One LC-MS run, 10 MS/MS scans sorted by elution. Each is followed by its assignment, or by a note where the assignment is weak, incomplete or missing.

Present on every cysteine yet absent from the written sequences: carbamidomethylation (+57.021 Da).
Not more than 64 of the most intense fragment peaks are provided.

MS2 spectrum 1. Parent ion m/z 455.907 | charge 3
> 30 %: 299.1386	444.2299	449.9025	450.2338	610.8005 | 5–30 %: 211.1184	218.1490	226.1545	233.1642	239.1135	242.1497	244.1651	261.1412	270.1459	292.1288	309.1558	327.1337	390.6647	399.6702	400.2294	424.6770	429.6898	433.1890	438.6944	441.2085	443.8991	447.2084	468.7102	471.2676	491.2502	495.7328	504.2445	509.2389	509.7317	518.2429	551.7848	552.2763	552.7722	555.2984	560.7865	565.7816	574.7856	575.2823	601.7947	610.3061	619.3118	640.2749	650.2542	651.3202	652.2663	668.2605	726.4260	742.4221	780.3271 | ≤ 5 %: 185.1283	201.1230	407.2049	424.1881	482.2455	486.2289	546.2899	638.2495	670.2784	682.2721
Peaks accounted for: y2 +AK = 218.15, y9++ = 491.25, y10++ +K = 555.30, b7++ = 433.19, b8++ +A = 468.71, b9++ +V = 518.24, b10++ +I = 574.79, b11++ +A = 610.31, y2-NH3 = 201.12, y9-H2O++ = 482.25, y10-H2O++ = 546.29, b2-H2O = 239.11, b7-H2O++ = 424.19, b7-NH3++ = 424.68, b9-H2O++ = 509.24, b9-NH3++ = 509.73, b10-H2O++ = 565.78, b11-NH3++ = 601.79, precursor-H2O+++ = 449.90, precursor-NH3+++ = 450.23, b10++ isotope = 575.28
Candidates:
#1 QQKELAEAVIAK plus a calcium ion in place of two protons (+37.947 Da), site not determined (prob. 90%)
Protein match: ATP synthase subunit 4 (CTHT_0003360, G0RZL3)

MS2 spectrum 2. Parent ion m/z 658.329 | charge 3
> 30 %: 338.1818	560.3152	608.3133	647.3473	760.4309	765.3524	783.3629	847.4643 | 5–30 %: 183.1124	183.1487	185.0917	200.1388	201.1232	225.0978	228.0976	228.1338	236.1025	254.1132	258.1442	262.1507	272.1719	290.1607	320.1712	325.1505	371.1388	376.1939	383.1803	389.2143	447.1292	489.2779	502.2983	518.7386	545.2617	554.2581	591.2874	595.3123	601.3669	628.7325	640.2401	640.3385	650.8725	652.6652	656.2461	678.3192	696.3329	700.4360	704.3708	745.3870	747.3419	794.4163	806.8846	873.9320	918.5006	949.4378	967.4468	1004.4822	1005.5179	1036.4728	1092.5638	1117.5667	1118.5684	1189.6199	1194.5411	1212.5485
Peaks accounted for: y2 +SR = 262.15, y3 +N = 376.19, y4 +L = 489.28, y5 +A = 560.32, y6 +S = 647.35, y7 +L = 760.43, y8 +S = 847.46, y9 +A = 918.50, y11 +SS = 1092.56, y12 +P = 1189.62, y12++ = 595.31, b2 +HS = 225.10, b3 +I = 338.18, b7 = 696.33, b8 +S = 783.36, b10 +PS = 967.45, b13 +SAS = 1212.55, b3-H2O = 320.17, b6-H2O = 591.29, b7-H2O = 678.32, b8-H2O = 765.35, b8-H2O++ = 383.18, b10-H2O = 949.44, b11-H2O = 1036.47, b11-H2O++ = 518.74, b12-H2O++ = 554.26, b13-H2O = 1194.54, int(SI-H2O) = 183.11, int(PS) = 185.09, int(LN-CO) = 200.14, int(SI) = 201.12, int(LN) = 228.13
Candidates:
#1 HSIPSSSSPSSASLSALNSR at M+1 (prob. 99%)
Modified residues: none
Protein match: DUF155 domain-containing protein (CTHT_0026180, G0S6B7)
Order taken from the database: H1-S2, P4-S7, S19-R20

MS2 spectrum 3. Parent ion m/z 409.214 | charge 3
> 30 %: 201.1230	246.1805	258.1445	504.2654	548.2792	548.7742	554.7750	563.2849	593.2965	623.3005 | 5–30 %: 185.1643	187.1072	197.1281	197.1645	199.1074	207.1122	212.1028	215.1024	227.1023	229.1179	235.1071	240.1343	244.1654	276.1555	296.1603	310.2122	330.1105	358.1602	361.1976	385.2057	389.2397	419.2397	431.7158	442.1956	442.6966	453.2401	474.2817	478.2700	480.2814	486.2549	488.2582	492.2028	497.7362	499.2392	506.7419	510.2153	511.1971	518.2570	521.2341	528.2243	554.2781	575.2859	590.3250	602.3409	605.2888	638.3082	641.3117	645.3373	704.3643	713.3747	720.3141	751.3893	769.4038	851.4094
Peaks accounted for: y2 +EK = 276.16, y3 +L = 389.24, y4 +D(+23.96) = 528.22, y6 +LK = 769.40, y6++ = 385.21, b2 +VD = 215.10, y2-H2O = 258.14, y4-H2O = 510.22, y4-NH3 = 511.20, y5-H2O = 638.31, y6-H2O = 751.39, y9-H2O++ = 554.78, a2 = 187.11, int(DLE) = 358.16
Candidates:
#1 VDLELKDLEK with an aluminium ion in place of three protons (+23.958 Da) (unlocalised) (prob. 90%)
Protein match: ATP synthase subunit d, mitochondrial (CTHT_0014470, G0S1Q8)

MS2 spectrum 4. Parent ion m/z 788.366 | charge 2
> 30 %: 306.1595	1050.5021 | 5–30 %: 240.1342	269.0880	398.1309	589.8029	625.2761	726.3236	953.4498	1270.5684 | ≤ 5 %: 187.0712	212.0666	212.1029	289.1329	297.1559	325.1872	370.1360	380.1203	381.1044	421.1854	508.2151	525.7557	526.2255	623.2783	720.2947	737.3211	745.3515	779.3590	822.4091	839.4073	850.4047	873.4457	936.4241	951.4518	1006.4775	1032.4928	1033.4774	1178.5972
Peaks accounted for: y2 +MR = 306.16, y3 +D = 421.19, y5 +GF = 625.28, y6 +T = 726.32, y7 +I = 839.41, y8 +N = 953.45, y9 +P = 1050.50, y9++ = 525.76, y10 +K = 1178.60, y10++ = 589.80, b2 +N(-17.03)N = 212.07, b3 +G = 269.09, b4 +E = 398.13, b5 +K = 526.23, b6 +P = 623.28, b7 +N = 737.32, b8 +I = 850.40, b9 +T = 951.45, b12 +GFD = 1270.57, y2-NH3 = 289.13, y8-NH3 = 936.42, y9-H2O = 1032.49, y9-NH3 = 1033.48, b4-H2O = 380.12, b4-NH3 = 381.10, b5-H2O = 508.22, b7-NH3 = 720.29, a4 = 370.14, a8 = 822.41, precursor-H2O++ = 779.36, int(GE) = 187.07, int(PN) = 212.10, int(PNI) = 325.19
Candidates:
#1 N(-17.03)NGEKPNITGFDMR (prob. 35%)
#2 NN(-17.03)GEKPNITGFDMR (prob. 35%)

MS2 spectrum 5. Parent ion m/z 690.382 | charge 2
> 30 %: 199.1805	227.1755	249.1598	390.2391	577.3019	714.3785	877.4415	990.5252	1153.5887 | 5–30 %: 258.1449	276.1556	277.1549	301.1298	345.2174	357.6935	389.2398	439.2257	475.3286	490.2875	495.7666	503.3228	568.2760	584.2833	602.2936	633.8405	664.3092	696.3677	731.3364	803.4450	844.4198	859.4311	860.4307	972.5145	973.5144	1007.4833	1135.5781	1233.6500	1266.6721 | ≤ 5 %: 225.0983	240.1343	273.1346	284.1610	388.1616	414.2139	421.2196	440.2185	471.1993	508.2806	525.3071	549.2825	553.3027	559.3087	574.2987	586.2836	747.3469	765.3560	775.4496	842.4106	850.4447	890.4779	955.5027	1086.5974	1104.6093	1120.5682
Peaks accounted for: y2 +EK = 276.16, y3 +L = 389.24, y4 +T = 490.29, y6 +HS = 714.38, y6++ = 357.69, y7 +Y = 877.44, y7++ = 439.23, y8 +L = 990.53, y8++ = 495.77, y9 +Y = 1153.59, y9++ = 577.30, y10 +L = 1266.67, y10++ = 633.84, b2 +LL = 227.18, b3 +Y = 390.24, b4 +L = 503.32, b6 +YH = 803.45, b7 +S = 890.48, b9 +TL = 1104.61, b10 +E = 1233.65, y2-H2O = 258.14, y5-H2O = 559.31, y6-H2O = 696.37, y7-H2O = 859.43, y8-H2O = 972.51, y9-H2O = 1135.58, b8-H2O = 973.51, b9-H2O = 1086.60, a2 = 199.18, a4 = 475.33, a6 = 775.45, int(HS) = 225.10, int(LY-CO) = 249.16, int(YH-CO) = 273.13, int(LY) = 277.15, int(YH) = 301.13, int(YHS) = 388.16, int(LYH) = 414.21, int(YLY) = 440.22, int(LYLY) = 553.30, y7-H2O isotope = 860.43
Candidates:
#1 LLYLYHSTLEK (prob. 99%)
Modified residues: none
Protein match: NADH-ubiquinone oxidoreductase-like protein (CTHT_0029890, G0S8H4)
Order taken from the database: none

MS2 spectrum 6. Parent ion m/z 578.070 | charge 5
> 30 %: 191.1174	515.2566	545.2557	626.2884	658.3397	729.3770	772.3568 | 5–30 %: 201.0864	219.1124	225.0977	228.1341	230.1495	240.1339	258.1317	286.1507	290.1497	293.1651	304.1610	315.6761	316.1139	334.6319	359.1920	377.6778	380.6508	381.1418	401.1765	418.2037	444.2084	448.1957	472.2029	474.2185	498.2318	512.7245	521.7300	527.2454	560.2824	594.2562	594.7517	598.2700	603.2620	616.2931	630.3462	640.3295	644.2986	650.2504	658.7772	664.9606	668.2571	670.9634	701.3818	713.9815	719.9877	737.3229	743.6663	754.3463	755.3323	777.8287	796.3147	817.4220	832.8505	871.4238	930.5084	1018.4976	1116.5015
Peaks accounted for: y2 +ER = 304.16, y3 +N = 418.20, y4 +P = 515.26, y4++ = 258.13, y5 +E(+23.96) = 668.26, y5++ = 334.63, y6 +Q = 796.31, y7++ +V = 448.20, y8++ +F = 521.73, y9++ +Y = 603.26, y12++ +GYE = 777.83, y16+++ = 670.96, y17+++ +F = 719.99, y18+++ +A = 743.67, b2 +TK = 230.15, b3 +E = 359.19, b4 +D = 474.22, b5 +A = 545.26, b6 +I = 658.34, b7 +A = 729.38, y2-H2O = 286.15, y3-NH3 = 401.18, y4-NH3 = 498.23, y5-H2O = 650.25, y8-H2O++ = 512.72, y9-H2O++ = 594.26, y9-NH3++ = 594.75, y10-H2O++ = 658.78, y13-H2O++ = 832.85, b5-H2O = 527.25, b6-H2O = 640.33, a6 = 630.35, a7 = 701.38, int(AF-CO) = 191.12, int(AE) = 201.09, int(AF) = 219.11, int(VQ) = 228.13, int(AFA) = 290.15, int(EDA) = 316.11, int(KEDA) = 444.21
Candidates:
#1 TKEDAIAFAEKQGYEYFVQEPNER and an aluminium ion in place of three protons (+23.958 Da), position not fixed by the fragments (prob. 90%)
Protein match: NADH dehydrogenase [ubiquinone] iron-sulfur protein 4, mitochondrial (CTHT_0039340, G0S3Y7)

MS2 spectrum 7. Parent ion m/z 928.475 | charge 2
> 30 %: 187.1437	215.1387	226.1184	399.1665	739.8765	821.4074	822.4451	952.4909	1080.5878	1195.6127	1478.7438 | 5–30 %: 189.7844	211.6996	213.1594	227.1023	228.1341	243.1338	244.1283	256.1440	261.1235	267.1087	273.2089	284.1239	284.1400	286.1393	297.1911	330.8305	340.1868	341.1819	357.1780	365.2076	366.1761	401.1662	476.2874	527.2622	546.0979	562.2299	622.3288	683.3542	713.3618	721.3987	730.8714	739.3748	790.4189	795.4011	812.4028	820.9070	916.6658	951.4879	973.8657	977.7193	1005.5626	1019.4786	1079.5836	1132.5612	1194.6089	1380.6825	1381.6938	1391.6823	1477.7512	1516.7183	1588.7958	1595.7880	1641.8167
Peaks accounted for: y5 = 622.33, y6 +V = 721.40, y7 +T = 822.45, y8 +E = 951.49, y9 +K = 1079.58, y10 +D = 1194.61, y12 +PW = 1477.75, y12++ = 739.37, y13++ +Y = 820.91, b2 +TI = 215.14, b11 = 1380.68, a2 = 187.14, int(PWD) = 399.17, int(PWDK) = 527.26, int(YPWD) = 562.23, y12++ isotope = 739.88, y13++ isotope = 821.41, y8 isotope = 952.49, y9 isotope = 1080.59, y10 isotope = 1195.61, b11 isotope = 1381.69, y12 isotope = 1478.74
Candidates:
#1 TIYPWDKETVFNSVR at M+1 (prob. 99%)
Modified residues: none
Protein match: 2-oxoisovalerate dehydrogenase subunit beta, mitochondrial (CTHT_0041430, P9WF02)
Order taken from the database: T1-I2, P4-W5, N12-R15

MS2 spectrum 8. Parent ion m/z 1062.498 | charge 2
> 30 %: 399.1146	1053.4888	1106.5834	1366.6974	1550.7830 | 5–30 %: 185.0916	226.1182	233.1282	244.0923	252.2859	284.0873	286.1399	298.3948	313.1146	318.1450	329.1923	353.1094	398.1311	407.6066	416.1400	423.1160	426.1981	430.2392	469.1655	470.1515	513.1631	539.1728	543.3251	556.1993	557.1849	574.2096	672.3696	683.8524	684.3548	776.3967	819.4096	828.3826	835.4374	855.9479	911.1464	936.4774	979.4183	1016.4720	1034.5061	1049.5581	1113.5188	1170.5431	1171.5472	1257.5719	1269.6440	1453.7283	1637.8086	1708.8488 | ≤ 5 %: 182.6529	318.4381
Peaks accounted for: y3 +GPR = 329.19, y4 +T = 430.24, y5 +I = 543.33, y6 +E = 672.37, y8 +TY = 936.48, y9 +L = 1049.56, y10 +G = 1106.58, y11 +Y = 1269.64, y12 +P = 1366.70, y12++ = 683.85, y13 +S = 1453.73, y14 +P = 1550.78, y15 +S = 1637.81, y15++ = 819.41, y16 +A = 1708.85, b2 +QN(+0.98) = 244.09, b4 +GD = 416.14, b6 +AS = 574.21, b3-NH3 = 284.09, b4-H2O = 398.13, b4-NH3 = 399.11, b5-H2O = 469.17, b5-NH3 = 470.15, b6-H2O = 556.20, b6-NH3 = 557.18, precursor-H2O++ = 1053.49, int(SP) = 185.09, int(PYG) = 318.15
Candidates:
#1 QN(+0.98)GDASPSPYGLTYEITGPR (prob. 99%)
Modified residues: deamidation on N2
Protein match: NADPH--cytochrome P450 reductase (cprA, G0S5R5)
Order taken from the database: Q1-N2, G3-D4, T13-Y14, G18-R20

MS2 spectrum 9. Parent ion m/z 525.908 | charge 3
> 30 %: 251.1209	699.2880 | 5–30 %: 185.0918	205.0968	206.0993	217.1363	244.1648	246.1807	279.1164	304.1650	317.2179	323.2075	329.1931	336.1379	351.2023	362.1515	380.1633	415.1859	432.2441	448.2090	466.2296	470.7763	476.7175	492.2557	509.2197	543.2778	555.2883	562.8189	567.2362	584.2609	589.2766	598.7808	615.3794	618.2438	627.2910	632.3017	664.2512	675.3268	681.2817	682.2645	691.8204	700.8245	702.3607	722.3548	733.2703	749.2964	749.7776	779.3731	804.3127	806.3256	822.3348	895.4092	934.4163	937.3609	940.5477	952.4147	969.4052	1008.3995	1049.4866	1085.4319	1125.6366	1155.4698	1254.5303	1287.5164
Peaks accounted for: y2 +VK = 246.18, y3 +A = 317.22, y4 +D = 432.24, y6 +D(+23.96)Q = 699.29, y8 +PV = 895.41, y8++ = 448.21, y9++ +G = 476.72, y10 +P = 1049.49, y11++ +F = 598.78, b2 +MF = 279.12, b3 +T = 380.16, y5-NH3 = 543.28, y6-H2O = 681.28, y6-NH3 = 682.26, y9-H2O = 934.42, b3-H2O = 362.15, b4-H2O = 509.22, a2 = 251.12, int(PGPV) = 351.20, int(PGPVD(+23.96)Q) = 618.24
Candidates:
#1 MFTFPGPVDQDAVK + an aluminium ion in place of three protons (+23.958 Da) (site open) (prob. 90%)
Protein match: Putative heat shock protein (CTHT_0042100, G0SAF6)

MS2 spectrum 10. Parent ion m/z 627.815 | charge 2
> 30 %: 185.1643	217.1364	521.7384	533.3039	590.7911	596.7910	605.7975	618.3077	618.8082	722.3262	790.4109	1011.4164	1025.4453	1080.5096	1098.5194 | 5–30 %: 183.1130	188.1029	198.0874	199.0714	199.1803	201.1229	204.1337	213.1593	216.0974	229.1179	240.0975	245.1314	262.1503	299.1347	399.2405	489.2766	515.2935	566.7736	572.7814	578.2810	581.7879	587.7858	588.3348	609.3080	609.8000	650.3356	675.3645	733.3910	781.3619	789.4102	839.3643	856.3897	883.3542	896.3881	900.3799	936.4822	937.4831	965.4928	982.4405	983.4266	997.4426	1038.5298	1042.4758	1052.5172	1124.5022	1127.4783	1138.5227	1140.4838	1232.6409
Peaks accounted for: y2 +SR = 262.15, y5 +TGL = 533.30, y7 +WD(+21.98) = 856.39, y8 +W = 1042.48, y8++ = 521.74, y9++ +L = 578.28, b2 +VL = 213.16, b3 +W = 399.24, b5 +WD(+21.98) = 722.33, b9 = 1080.51, y5-H2O = 515.29, y7-NH3 = 839.36, y8-NH3 = 1025.45, y9-NH3 = 1138.52, a2 = 185.16, a9 = 1052.52, precursor-H2O++ = 618.81
Candidates:
#1 VLWWDTGLSR plus a sodium ion in place of a proton (+21.982 Da), site not determined (prob. 90%)
Protein match: NADH dehydrogenase (Ubiquinone)-like protein (CTHT_0048740, G0SB35)

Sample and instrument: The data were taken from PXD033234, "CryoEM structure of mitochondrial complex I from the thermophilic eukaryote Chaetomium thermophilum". Sample species: Thermochaetoides thermophila. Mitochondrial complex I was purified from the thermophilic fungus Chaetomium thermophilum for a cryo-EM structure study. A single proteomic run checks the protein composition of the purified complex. Experimental condition: material: purified mitochondrial complex I. Digestion enzyme: trypsin. The instrument was Orbitrap Fusion Lumos, and the fragmentation method was HCD.